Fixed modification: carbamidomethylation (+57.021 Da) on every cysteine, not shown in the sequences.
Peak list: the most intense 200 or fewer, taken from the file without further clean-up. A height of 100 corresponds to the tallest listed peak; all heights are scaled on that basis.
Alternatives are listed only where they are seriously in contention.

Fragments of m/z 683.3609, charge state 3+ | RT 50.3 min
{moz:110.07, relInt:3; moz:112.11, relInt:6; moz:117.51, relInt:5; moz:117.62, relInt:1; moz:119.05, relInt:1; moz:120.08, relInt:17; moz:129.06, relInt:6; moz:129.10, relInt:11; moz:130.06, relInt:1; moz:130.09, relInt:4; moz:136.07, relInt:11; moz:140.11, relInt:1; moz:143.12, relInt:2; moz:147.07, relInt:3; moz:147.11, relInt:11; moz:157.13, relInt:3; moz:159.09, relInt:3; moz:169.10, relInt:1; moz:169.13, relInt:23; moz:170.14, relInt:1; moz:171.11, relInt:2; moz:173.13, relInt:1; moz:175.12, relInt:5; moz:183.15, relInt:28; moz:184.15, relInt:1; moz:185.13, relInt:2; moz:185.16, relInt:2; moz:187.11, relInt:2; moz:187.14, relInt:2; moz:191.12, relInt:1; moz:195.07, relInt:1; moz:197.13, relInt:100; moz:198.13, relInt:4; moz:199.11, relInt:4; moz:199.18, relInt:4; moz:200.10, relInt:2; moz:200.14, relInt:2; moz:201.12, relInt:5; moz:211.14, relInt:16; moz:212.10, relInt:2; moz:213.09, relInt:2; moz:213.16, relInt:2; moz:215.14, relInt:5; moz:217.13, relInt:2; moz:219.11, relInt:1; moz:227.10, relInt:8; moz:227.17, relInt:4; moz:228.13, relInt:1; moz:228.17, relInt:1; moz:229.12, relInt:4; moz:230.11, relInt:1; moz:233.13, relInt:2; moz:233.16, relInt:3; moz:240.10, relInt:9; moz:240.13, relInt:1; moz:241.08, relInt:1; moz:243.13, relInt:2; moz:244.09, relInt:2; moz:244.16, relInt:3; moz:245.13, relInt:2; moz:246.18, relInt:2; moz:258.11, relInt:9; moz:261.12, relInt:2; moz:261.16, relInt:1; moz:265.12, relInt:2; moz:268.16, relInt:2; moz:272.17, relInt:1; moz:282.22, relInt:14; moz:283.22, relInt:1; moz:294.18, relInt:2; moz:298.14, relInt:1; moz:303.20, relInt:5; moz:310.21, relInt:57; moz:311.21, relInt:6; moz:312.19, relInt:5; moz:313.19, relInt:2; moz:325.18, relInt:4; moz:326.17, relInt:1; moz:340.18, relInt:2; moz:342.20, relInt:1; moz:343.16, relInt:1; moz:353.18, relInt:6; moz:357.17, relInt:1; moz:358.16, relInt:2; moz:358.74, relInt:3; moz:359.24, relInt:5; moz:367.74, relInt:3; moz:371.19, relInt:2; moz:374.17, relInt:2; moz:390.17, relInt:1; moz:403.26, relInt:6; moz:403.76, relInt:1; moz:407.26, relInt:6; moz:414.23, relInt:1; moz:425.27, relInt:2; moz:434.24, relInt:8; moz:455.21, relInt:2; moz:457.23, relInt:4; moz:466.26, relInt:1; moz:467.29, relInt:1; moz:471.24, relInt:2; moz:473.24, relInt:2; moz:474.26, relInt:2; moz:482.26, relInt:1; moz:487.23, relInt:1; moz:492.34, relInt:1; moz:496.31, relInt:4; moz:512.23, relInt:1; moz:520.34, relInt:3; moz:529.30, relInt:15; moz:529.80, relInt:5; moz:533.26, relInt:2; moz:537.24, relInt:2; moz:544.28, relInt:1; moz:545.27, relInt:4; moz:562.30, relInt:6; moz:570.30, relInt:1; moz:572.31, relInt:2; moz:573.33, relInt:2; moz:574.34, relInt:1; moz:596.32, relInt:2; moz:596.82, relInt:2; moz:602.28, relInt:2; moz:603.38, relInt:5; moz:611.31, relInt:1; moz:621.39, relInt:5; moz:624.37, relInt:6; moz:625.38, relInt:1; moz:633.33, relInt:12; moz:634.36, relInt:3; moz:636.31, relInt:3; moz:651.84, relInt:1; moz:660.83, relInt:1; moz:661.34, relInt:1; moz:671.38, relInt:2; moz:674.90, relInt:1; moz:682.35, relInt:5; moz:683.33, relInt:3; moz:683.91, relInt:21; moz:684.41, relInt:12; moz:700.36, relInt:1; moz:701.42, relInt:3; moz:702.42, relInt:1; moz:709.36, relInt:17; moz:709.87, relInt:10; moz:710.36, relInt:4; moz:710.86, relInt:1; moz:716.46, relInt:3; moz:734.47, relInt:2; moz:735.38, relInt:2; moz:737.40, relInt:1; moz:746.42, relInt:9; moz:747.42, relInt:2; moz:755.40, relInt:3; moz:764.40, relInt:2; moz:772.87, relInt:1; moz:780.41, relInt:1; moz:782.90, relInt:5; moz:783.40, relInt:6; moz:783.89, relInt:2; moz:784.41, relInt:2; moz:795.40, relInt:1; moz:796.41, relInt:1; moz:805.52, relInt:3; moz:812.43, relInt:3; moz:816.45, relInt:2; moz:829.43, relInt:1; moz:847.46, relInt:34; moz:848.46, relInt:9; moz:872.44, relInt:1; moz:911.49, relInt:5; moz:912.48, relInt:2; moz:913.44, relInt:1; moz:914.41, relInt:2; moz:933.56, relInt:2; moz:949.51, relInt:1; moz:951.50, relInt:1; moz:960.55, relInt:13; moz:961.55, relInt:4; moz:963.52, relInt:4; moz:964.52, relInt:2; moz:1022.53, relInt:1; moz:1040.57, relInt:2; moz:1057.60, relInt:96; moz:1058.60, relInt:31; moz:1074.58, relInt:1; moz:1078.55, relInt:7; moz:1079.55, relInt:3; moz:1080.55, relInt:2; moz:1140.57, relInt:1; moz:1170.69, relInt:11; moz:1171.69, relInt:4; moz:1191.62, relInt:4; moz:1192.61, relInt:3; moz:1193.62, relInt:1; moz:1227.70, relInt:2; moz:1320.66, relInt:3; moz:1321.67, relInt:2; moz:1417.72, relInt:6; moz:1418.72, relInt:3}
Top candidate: EQIIFPEIDFEKVDAVR
Assignment confidence: probable, 90%
Mods: none | Molecular formula: C94H146N22O29 | Error: -0.8 ppm | Intensity explained: 13% | Bonds covered: 10 of 16 | Measured neutral mass: 2047.061 Da | Order taken from the database: E1-Q2, E11-V16
Interpreted peaks:
  709.36 y12++
  120.08 immonium F
  709.87 y12++ M+1
  258.11 b2
  240.10 b2-H2O
  1078.55 y9
  783.40 y13++ M+1
  1417.72 y12
  353.18 b3-H2O
  175.12 y1
  782.90 y13++
  1191.62 y10
  963.52 y8
  710.36 y12++ M+2
  1079.55 y9 M+1
  1320.66 y11
  371.19 b3
  816.45 y7
  596.32 y10++
  596.82 y10++ M+1
  1321.67 y11 M+1
  1080.55 y9 M+2
  241.08 b2-NH3
  660.83 y11++
  230.11 a2
  651.84 y11-H2O++
  482.26 y8++
  951.50 y16-NH3++
  710.86 y12++ M+3
  466.26 b4-H2O
  700.36 y12-H2O++

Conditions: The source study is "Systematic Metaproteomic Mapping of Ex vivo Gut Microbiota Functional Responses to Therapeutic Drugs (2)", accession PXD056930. Experimental condition: organism: human gut metagenome; material: feces (ex vivo cultured gut microbiota). The protein sample was treated with trypsin for digestion. Setup: Orbitrap Exploris 480, HCD.